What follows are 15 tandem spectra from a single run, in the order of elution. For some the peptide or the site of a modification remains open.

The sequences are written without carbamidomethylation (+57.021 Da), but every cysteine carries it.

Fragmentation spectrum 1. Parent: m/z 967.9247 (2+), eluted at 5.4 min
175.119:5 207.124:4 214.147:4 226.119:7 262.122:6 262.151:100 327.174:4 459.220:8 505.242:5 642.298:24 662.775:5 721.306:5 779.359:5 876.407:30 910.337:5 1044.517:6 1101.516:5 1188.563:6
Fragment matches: y1 (175.119), y2 (262.151), y4 (505.242), y5 (642.298), y6 (779.359), y7 (876.407), y9 (1044.517), y10 (1101.516), y11 (1188.563), GPA internal (226.119)
Putative peptide: SEGSDAQASGPAPHHQDSR selected as M+1 - very high
Modifications: none; Intensity explained: 82%; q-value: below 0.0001; Stretches of unproven order: S1-A8, P11-A12, Q16-D17

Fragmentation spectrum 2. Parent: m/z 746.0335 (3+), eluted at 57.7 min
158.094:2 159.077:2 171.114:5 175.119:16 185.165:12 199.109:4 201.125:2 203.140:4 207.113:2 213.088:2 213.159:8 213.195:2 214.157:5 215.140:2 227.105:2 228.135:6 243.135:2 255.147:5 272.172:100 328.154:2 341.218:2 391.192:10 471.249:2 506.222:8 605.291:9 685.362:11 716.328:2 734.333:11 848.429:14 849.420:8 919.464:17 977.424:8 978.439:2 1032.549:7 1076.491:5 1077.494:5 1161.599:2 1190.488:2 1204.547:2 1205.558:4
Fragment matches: y1 (175.119), y2 (272.172), y6 (685.362), y7 (848.429), y8 (919.464), y9 (1032.549), b2 (199.109), b3 (328.154), b9 (977.424), b10 (1076.491), b11 (1204.547), y1-NH3 (158.094), y2-NH3 (255.147), a2 (171.114), DP internal (213.088), PE internal (227.105), VQ internal (228.135), VQI internal (341.218), b10 13C (1077.494)
Putative peptide: TPEKDGYN[Deamidated]AVQIAYGQIDPR - high
Modifications: deamidation on N8; Intensity explained: 68%; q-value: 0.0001; Stretches of unproven order: T1-P2, K4-A9, G15-D18

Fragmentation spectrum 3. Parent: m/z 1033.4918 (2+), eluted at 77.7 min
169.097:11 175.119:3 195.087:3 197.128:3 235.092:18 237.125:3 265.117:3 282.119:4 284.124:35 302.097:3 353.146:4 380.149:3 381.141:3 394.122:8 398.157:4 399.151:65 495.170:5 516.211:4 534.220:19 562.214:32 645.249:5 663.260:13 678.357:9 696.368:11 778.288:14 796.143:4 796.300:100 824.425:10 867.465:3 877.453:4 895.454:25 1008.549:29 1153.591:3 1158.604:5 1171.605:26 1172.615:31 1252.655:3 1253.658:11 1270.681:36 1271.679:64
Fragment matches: y2 (235.092), y3 (398.157), y7 (796.300), b2 (195.087), b3 (282.119), b7 (696.368), b8 (824.425), b9 (895.454), b10 (1008.549), b11 (1171.605), b12 (1270.681), y3-H2O (380.149), y4-H2O (495.170), y7-H2O (778.288), b7-H2O (678.357), b9-H2O (877.453), b11-H2O (1153.591), b12-NH3 (1253.658), a9 (867.465), PA internal (169.097), VP internal (197.128), YT-CO internal (237.125), YT internal (265.117), PAD internal (284.124), ADD internal (302.097), DDY internal (394.122), PADD internal (399.151), PADDY internal (562.214), PADDYT internal (663.260), b11 13C (1172.615)
Putative peptide: GHSITSLQAIYVPADDYTD - very high
Modifications: none; Intensity explained: 82%; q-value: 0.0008; Stretches of unproven order: G1-H2, I4-L7, P13-D16, T18-D19

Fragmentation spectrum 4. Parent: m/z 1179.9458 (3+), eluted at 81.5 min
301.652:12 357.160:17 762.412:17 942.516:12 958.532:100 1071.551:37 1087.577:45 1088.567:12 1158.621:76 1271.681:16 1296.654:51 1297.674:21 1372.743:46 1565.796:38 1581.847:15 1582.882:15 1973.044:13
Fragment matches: y8 (762.412), y10 (958.532), y11 (1087.577), y12 (1158.621), y13 (1271.681), y14 (1372.743), b8 (942.516), b9 (1071.551), b11 (1296.654), b14 (1565.796), PMQ internal (357.160)
Putative peptide: IIRDALMEEPQPATPMQATATIAEPVAGSIATSR selected as M+1 - high
Modifications: none; Intensity explained: 84%; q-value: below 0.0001; Stretches of unproven order: I1-E8, P10-Q11, P12-T14, P15-A20, P25-V26, A27-R34

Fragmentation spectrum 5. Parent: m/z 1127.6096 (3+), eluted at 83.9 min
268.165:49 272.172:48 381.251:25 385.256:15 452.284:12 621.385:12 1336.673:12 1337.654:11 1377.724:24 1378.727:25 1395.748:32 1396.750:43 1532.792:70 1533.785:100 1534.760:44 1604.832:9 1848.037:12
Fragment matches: y2 (272.172), y3 (385.256), y5 (621.385), y12 (1336.673), y14 (1532.792), y31^2+ (1604.832), b14 (1395.748), b14-H2O (1377.724), PVA internal (268.165), IPVA internal (381.251), b14-H2O 13C (1378.727), b14 13C (1396.750), y14 13C (1533.785)
Putative peptide: LGSVASELLHSSTIPVALAPVGTAQQDDHVIPR selected as M+2 - low

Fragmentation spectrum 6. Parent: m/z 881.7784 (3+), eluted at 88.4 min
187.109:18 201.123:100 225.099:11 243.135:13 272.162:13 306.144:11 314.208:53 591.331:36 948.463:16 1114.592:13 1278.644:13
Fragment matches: y5 (591.331), b2 (201.123), b3 (314.208), SH internal (225.099)
Putative peptide: TVLLSSHLMSEMAQTADHVIVM[Oxidation]GR selected as M+1 - low

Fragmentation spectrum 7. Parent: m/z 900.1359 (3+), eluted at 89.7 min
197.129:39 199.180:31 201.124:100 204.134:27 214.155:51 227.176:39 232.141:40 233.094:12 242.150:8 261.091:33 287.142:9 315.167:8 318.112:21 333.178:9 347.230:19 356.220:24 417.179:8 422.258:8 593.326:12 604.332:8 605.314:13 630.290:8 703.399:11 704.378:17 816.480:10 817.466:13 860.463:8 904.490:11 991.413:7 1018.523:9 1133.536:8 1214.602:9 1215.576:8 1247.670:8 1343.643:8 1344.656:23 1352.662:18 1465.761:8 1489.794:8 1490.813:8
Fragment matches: y3 (347.230), y5 (605.314), y6 (704.378), y7 (817.466), y11 (1247.670), y13 (1489.794), b2 (201.124), MEG internal (318.112), MEGV internal (417.179)
Putative peptide: SIMEGVQYSTINKDTTLLVEQ[Deamidated]SIK - high
Modifications: deamidation on Q21; Intensity explained: 29%; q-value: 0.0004; Stretches of unproven order: S1-I2, M3-I11, N12-K13, D14-L17, E20-Q21, S22-K24

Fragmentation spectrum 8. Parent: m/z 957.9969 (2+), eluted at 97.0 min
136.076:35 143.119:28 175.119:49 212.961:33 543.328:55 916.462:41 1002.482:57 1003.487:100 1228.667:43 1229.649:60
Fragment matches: y1 (175.119), y5 (543.328), y10 (1002.482), y12 (1228.667), y10 13C (1003.487)
Putative peptide: ESGIDAILISAADDAPTVR selected as M+1 - low or ETGIDAVLISAADDAPTVR selected as M+1 - very low
Different peptides fit this precursor.

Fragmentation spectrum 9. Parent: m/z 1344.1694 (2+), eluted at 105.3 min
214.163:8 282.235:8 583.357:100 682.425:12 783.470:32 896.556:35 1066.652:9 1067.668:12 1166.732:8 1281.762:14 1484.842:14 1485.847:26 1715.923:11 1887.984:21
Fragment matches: y5 (583.357), y6 (682.425), y7 (783.470), y8 (896.556), y10 (1066.652), y14 (1484.842), y14 13C (1485.847)
Putative peptide: YLASSDYGDTEGFDVAVITVPTPLR selected as M+1 - high
Modifications: none; Intensity explained: 73%; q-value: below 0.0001; Stretches of unproven order: Y1-E11, G12-V15, A16-V17, P21-R25

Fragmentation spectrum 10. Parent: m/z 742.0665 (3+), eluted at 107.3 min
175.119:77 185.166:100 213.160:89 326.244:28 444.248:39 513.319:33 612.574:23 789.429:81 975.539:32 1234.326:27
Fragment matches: y1 (175.119), y4 (513.319), y6 (789.429), y8 (975.539), b2 (213.160), b3 (326.244), a2 (185.166)
Putative peptide: VLLAYDLGFQQSVFEQPLR selected as M+1 - high
Modifications: none; Intensity explained: 83%; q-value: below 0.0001; Stretches of unproven order: V1-L2, A4-Q11, S12-V13, F14-E15, Q16-L18

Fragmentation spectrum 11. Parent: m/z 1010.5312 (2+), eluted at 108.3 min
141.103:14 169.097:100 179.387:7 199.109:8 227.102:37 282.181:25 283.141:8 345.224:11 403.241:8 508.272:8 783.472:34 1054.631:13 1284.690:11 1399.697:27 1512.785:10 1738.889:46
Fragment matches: y3 (345.224), y7 (783.472), y10 (1054.631), y12 (1284.690), y13 (1399.697), y14 (1512.785), y16 (1738.889), b2 (169.097), b3 (282.181), b5 (508.272), a2 (141.103), TP internal (199.109), PE internal (227.102)
Putative peptide: PALPEIDDDGLTPILDAVR - high
Modifications: none; Intensity explained: 94%; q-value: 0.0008; Stretches of unproven order: P1-A2, P4-E5, G10-T12, P13-D16, A17-R19

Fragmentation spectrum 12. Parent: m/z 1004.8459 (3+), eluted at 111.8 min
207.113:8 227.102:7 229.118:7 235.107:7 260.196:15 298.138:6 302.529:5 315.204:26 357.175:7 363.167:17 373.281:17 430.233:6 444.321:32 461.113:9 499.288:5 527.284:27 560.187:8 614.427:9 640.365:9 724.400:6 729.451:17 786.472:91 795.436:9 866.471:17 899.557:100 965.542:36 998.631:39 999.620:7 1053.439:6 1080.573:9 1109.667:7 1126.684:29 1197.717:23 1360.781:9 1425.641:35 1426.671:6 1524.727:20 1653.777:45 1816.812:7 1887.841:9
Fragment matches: y2 (260.196), y3 (373.281), y4 (444.321), y6 (614.427), y7 (729.451), y8 (786.472), y9 (899.557), y10 (998.631), y11 (1126.684), y12 (1197.717), y13 (1360.781), y11-NH3 (1109.667), YA-CO internal (207.113), LD internal (229.118), YA internal (235.107), IGDA internal (357.175), YAQ internal (363.167)
Putative peptide: AAAVTLHAELDDEDAEYAQVIGDAVALIK selected as M+1 - high
Modifications: none; Intensity explained: 58%; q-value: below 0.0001; Stretches of unproven order: A1-E16, A24-V25, I28-K29

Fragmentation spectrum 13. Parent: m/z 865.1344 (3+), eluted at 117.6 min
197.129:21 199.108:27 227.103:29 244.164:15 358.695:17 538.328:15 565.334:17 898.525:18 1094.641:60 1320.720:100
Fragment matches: y2 (244.164), y8 (898.525), y10 (1094.641), y12 (1320.720), b2 (199.108), b6 (565.334), PV internal (197.129), PE internal (227.103)
Putative peptide: PTAPVVLESMTFPEPVIEVAIEPK - high
Modifications: none; Intensity explained: 90%; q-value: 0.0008; Stretches of unproven order: P1-T2, A3-V6, L7-F12, P13-E14, P15-V16, I17-E22, P23-K24

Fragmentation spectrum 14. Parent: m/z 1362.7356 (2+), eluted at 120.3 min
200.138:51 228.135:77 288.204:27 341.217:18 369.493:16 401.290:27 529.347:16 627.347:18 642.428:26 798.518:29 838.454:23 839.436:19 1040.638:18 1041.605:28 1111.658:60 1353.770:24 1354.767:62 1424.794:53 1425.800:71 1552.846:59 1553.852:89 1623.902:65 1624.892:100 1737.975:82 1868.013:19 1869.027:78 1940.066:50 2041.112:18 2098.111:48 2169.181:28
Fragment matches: y2 (288.204), y3 (401.290), y4 (529.347), y5 (642.428), y7 (798.518), y9 (1040.638), y10 (1111.658), y12 (1353.770), y13 (1424.794), y14 (1553.852), y15 (1624.892), y16 (1737.975), y17 (1869.027), y18 (1940.066), y19 (2041.112), y20 (2098.111), y21 (2169.181), b2 (228.135), b3 (341.217), b6 (627.347), b9-H2O (838.454), b9-NH3 (839.436), a2 (200.138), y13 13C (1425.800)
Putative peptide: NILSQAGTAMLAQ[Deamidated]ANQANQGVLQLLR - low or NILSQAGTAMLAQANQ[Deamidated]ANQGVLQLLR - very low or NILSQAGTAMLAQAN[Deamidated]QANQGVLQLLR - very low
Same sequence; the site is what is uncertain.

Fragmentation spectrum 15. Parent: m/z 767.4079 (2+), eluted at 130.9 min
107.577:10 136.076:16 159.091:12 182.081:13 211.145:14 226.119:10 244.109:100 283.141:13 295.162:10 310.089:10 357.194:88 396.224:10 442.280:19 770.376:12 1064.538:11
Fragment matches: y1 (182.081), y2 (295.162), y9 (1064.538), b2 (244.109), b3 (357.194), IP internal (211.145), PQ internal (226.119), GPQ internal (283.141), GPQI internal (396.224), immonium Y (136.076), immonium W (159.091)
Putative peptide: WGLIPLYNGPQIY - high
Modifications: none; Intensity explained: 85%; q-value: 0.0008; Stretches of unproven order: W1-G2, P5-Q11

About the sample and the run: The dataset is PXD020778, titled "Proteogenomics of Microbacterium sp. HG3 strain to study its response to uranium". Source species: Microbacterium sp. Sample details: strain: HG3. Proteins were cut into peptides with trypsin. These spectra were measured on Q Exactive HF.